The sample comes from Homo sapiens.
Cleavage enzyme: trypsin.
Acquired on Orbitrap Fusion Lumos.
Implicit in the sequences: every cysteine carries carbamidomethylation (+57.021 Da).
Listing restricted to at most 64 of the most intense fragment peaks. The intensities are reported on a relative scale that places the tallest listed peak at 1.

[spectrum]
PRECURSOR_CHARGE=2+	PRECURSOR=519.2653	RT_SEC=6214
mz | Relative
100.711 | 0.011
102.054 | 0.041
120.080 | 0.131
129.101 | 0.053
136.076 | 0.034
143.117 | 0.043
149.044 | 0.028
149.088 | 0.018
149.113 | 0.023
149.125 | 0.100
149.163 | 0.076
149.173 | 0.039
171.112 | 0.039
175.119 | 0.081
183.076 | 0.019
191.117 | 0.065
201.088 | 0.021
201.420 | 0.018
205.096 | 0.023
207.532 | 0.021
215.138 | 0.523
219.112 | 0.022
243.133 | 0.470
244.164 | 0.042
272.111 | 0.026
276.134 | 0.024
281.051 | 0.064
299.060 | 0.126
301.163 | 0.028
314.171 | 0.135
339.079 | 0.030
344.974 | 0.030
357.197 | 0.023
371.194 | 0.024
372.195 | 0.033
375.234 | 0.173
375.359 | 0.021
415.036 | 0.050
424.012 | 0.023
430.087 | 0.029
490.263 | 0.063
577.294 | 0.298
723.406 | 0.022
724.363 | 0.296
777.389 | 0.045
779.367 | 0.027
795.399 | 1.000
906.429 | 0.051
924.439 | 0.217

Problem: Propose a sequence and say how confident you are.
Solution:
1. LEAFSDSLR 0.99

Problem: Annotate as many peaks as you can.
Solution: 102.054 -> imm E; 120.080 -> imm F; 175.119 -> y1; 183.076 -> internal-EA-H2O; 191.117 -> internal-AF-CO; 201.088 -> internal-EA; 215.138 -> a2; 219.112 -> internal-AF; 243.133 -> b2; 314.171 -> b3; 375.234 -> y3; 490.263 -> y4; 577.294 -> y5; 724.363 -> y6; 777.389 -> y7-H2O; 795.399 -> y7; 906.429 -> y8-H2O; 924.439 -> y8

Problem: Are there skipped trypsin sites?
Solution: Missed cleavages: none.

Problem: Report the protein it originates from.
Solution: Retinol dehydrogenase 5 (RDH5, Q92781), residues 182 to 190.

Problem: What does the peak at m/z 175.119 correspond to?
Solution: For m/z 175.119, the assignment is y1: the last residue (R), charge 1+.